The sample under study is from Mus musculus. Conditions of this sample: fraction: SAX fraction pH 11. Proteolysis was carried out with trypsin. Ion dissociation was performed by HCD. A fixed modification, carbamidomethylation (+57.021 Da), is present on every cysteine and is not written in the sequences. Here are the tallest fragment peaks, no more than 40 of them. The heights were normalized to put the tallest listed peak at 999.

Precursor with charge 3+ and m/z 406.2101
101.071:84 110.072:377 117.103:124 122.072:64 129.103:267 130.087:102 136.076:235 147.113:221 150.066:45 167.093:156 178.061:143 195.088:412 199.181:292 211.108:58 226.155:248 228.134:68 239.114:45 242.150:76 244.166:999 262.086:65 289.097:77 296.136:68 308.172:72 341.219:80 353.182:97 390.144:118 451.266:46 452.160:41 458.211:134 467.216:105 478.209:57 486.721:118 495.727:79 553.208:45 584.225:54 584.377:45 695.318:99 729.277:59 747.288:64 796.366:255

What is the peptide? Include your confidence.
LIGHTCQYPK
Estimated confidence: 0.99

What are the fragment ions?
147.11 = y1 | 244.17 = y2 | 695.32 = y5 | 796.37 = y6 | 467.22 = y7++ | 495.73 = y8++ | 129.10 = y1-H2O | 130.09 = y1-NH3 | 226.16 = y2-H2O | 458.21 = y7-H2O++ | 486.72 = y8-H2O++ | 199.18 = a2 | 167.09 = internal-GH-CO | 195.09 = internal-GH | 239.11 = internal-HT | 262.09 = internal-TC | 289.10 = internal-CQ | 296.14 = internal-GHT | 308.17 = internal-IGH | 390.14 = internal-TCQ | 452.16 = internal-CQY | 553.21 = internal-TCQY | 101.07 = Imm-Q | 110.07 = Imm-H | 136.08 = Imm-Y

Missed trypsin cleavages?
No.

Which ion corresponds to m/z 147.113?
m/z 147.113 = y1; the last residue (K), charge 1+.

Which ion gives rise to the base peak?
m/z 244.166, ion y2, the last 2 residues (PK), charge 1+.

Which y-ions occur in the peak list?
y1, y2, y5, y6, y7 and y8.